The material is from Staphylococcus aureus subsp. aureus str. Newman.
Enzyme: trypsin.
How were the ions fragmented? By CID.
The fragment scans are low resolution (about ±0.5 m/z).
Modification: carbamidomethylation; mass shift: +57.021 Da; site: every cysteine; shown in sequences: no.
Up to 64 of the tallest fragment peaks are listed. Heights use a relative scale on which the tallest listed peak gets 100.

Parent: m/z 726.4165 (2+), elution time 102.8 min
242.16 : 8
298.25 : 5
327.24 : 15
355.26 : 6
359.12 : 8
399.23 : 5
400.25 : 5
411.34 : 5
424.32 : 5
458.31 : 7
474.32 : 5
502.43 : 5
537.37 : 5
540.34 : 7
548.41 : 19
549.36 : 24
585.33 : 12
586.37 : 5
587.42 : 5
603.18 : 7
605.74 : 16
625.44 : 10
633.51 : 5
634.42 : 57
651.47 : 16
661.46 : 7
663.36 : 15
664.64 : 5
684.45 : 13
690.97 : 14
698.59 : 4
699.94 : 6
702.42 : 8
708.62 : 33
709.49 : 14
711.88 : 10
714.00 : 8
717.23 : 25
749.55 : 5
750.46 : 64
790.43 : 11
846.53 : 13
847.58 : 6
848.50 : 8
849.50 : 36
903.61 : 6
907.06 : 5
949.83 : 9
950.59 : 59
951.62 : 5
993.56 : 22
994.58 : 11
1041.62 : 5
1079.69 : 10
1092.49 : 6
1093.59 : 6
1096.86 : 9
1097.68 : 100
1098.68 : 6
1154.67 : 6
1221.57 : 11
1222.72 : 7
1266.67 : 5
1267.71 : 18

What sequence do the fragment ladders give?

Given a precursor m/z of 726.4165 and a charge of 2+, the neutral mass equals 1450.818 Da.

Series: y; read from: C-terminus; start: water plus a proton (19.018):
y(n) 298.25: +279.23 = a stretch that the mass alone does not identify
y(n) 411.34: +113.09 = L/I
y(n) 548.41: +137.07 = H
y(n) 663.36: +114.95 = D
y(n) 750.46: +87.10 = S
y(n) 849.50: +99.04 = V
y(n) 950.59: +101.09 = T
y(n) 1097.68: +147.09 = F
From the last y ion up to MH+: 354.15 = a stretch that the mass alone does not identify

Starting from a proton (1.007), the b series reads from the N-terminus:
b(n) 242.16: +241.15 = a gap (could be K/Q + L/I, in either order)
b(n) 355.26: +113.10 = L/I
b(n) 502.43: +147.17 = F
b(n) 702.42: +199.99 = a gap (could be A + E, or L/I + S, or T + V, in either order)
b(n) 1041.62: +339.20 = a stretch that the mass alone does not identify
b(n) 1154.67: +113.05 = L/I
The whole peptide (MH+ - H2O) lies 279.15 above the last b ion, matching a stretch that the mass alone does not identify

What the steps support is [241.15 Da]LFTVSDHL[279.23 Da]; they leave the rest open. I and L are not distinguished.

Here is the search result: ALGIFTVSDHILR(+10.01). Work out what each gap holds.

ALG weighs 241.143, for the gap of 241.15.
LR(+10.01) weighs 279.193, for the gap of 279.23.
Whole peptide: calculated 1450.817 Da, measured 1450.818.

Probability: 0.99
Peaks accounted for:
242.16 → b3+
298.25 → y2+
327.24 → a4+
355.26 → b4+
411.34 → y3+
474.32 → a5+
502.43 → b5+
540.34 → y9-H2O++
548.41 → y4+
549.36 → y9++
585.33 → b6-H2O+
605.74 → y10++
625.44 → y11-H2O++ or b12-H2O++
634.42 → y11++ or b12++
663.36 → y5+
684.45 → b7-H2O+
690.97 → y12++
702.42 → b7+
717.23 → precursor-H2O++
750.46 → y6+
849.50 → y7+
950.59 → y8+
951.62 → y8+ isotope
1041.62 → b10+
1079.69 → y9-H2O+
1097.68 → y9+
1098.68 → y9+ isotope
1154.67 → b11+
1267.71 → y11+ or b12+